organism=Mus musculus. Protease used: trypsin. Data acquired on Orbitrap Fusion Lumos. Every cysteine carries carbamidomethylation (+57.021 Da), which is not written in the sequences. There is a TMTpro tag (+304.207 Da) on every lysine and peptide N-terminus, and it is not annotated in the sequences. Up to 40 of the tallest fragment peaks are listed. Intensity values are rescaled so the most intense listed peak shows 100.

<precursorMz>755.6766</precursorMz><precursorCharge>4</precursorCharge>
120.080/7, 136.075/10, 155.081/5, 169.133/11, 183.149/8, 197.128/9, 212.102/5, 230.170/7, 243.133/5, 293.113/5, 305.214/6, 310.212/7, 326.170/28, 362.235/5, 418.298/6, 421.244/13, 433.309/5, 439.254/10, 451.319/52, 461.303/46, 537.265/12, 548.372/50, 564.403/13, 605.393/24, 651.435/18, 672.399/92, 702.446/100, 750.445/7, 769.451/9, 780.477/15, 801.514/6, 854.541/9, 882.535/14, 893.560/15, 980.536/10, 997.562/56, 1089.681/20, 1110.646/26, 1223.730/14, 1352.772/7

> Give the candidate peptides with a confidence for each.
GVPNPIDLLESTLYESSVVPGPK [99%]

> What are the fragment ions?
m/z 136.08: imm Y
m/z 155.08: int. PG
m/z 169.13: int. VP-28
m/z 197.13: int. VP
m/z 212.10: int. PN
m/z 243.13: int. LE
m/z 293.11: int. YE
m/z 305.21: whole tag
m/z 326.17: int. PID
m/z 362.24: b1
m/z 433.31: a2
m/z 439.25: int. PIDL
m/z 451.32: y1
m/z 461.30: b2
m/z 537.27: int. PNPID
m/z 548.37: y2
m/z 605.39: y3
m/z 672.40: b4
m/z 702.45: y4
m/z 769.45: b5
m/z 801.51: y5
m/z 854.54: a6
m/z 882.54: b6
m/z 980.54: b7-17
m/z 997.56: b7
m/z 1110.65: b8
m/z 1223.73: b9
m/z 1352.77: b10

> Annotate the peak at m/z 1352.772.
m/z: 1352.772 | Ion: b10 | Description: the first 10 residues (GVPNPIDLLE), charge 1+

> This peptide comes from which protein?
Transient receptor potential cation channel subfamily V member 4 (Trpv4, Q9EPK8), residues 78 to 100.

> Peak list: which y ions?
y1, y2, y3, y4 and y5.

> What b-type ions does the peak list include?
b1, b2, b4, b5, b6, b7, b8, b9 and b10.